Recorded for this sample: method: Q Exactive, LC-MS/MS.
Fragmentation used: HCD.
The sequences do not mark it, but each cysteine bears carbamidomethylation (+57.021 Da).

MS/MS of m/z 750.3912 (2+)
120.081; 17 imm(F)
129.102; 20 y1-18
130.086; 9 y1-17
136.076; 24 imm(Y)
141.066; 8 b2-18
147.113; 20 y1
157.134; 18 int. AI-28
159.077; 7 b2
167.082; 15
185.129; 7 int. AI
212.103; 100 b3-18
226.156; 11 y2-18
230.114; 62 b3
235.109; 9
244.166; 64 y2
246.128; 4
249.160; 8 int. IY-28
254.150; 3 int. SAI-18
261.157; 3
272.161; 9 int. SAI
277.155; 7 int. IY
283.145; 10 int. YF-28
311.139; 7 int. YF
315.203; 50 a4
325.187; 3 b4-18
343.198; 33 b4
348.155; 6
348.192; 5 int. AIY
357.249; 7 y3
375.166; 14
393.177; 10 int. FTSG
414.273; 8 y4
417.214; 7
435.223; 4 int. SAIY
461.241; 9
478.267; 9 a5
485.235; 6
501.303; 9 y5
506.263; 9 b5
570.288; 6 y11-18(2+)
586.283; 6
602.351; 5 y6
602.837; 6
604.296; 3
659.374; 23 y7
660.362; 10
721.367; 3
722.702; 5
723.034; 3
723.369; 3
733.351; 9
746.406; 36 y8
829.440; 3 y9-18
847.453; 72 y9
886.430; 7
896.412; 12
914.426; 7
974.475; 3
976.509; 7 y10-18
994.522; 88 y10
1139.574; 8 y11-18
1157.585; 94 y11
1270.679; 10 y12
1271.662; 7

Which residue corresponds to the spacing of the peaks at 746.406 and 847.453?
The peaks are 101.047 apart, matching threonine (T) with residue mass 101.048.

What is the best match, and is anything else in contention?
ASAIYFTSGTSGLPK
Posterior probability: 99%
Also possible: none close

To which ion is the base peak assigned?
m/z 212.103 is assigned as b3-18, that is, the first 3 residues (ASA), charge 1+ after loss of water.